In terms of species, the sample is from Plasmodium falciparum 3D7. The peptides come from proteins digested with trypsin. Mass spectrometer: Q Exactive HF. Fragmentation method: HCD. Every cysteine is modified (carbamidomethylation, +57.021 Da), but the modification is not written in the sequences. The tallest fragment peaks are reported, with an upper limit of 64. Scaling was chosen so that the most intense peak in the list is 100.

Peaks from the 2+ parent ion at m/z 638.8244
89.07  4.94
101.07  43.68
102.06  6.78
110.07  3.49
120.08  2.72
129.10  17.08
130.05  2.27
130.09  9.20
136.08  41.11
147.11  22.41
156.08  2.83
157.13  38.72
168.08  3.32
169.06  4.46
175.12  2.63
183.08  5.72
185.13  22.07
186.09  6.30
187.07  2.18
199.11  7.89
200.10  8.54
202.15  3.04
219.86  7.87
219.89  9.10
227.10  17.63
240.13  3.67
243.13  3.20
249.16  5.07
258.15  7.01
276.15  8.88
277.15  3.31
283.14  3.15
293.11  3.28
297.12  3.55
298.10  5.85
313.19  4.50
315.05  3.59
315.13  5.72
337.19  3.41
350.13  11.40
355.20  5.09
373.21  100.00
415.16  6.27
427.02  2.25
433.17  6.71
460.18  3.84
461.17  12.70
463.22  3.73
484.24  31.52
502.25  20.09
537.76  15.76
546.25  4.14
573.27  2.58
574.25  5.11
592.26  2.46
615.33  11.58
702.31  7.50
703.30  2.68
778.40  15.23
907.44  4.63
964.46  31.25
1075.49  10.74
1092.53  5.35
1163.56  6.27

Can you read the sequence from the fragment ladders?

The precursor ion at m/z 638.8244 carries charge 2+, so its neutral mass is 1275.634 Da.

y-ion ladder, read starting at the C-terminus, from H2O plus a proton (19.018):
y1 147.11: +128.09 = K
y2 276.15: +129.04 = E
y3 373.21: +97.06 = P
y4 502.25: +129.04 = E
y5 615.33: +113.08 = L/I
y6 778.40: +163.07 = Y
y7 907.44: +129.04 = E
y8 964.46: +57.02 = G
y10 1163.56: +199.10 = a gap (could be A + Q, in either order)
MH+ minus the last y ion: 113.08 = L/I

Here is the b series, read from the N-terminus and starting from a proton (1.007):
b2 185.13: +184.12 = a gap (could be A + L/I, in either order)
b3 313.19: +128.06 = Q

b 185.13 plus y 1163.56 differs from the neutral mass plus two protons by 71.04 = A

Answer: the peptide is LAQGEYIEPEK, with calculated mass 1275.635 Da. The ladders do not distinguish L from I.

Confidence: 99%
Peaks accounted for: imm(Q) at 101.07 | imm(E) at 102.06 | y1-H2O at 129.10 | y1-NH3 at 130.09 | imm(Y) at 136.08 | y1 at 147.11 | a2 at 157.13 | int(GE-H2O) at 169.06 | b2 at 185.13 | int(QG) at 186.09 | int(GE) at 187.07 | int(EP-CO) at 199.11 | int(AQ) at 200.10 | int(EP) at 227.10 | int(IE) at 243.13 | int(YI-CO) at 249.16 | y2-H2O at 258.15 | y2 at 276.15 | int(YI) at 277.15 | int(EY) at 293.11 | int(QGE-H2O) at 297.12 | b3 at 313.19 | int(QGE) at 315.13 | int(GEY) at 350.13 | y3-H2O at 355.20 | y3 at 373.21 | int(GEYI) at 463.22 | y4-H2O at 484.24 | y4 at 502.25 | y9-H2O(2+) at 537.76 | y5 at 615.33 | y6 at 778.40 | y7 at 907.44 | y8 at 964.46 | y9-NH3 at 1075.49 | y10 at 1163.56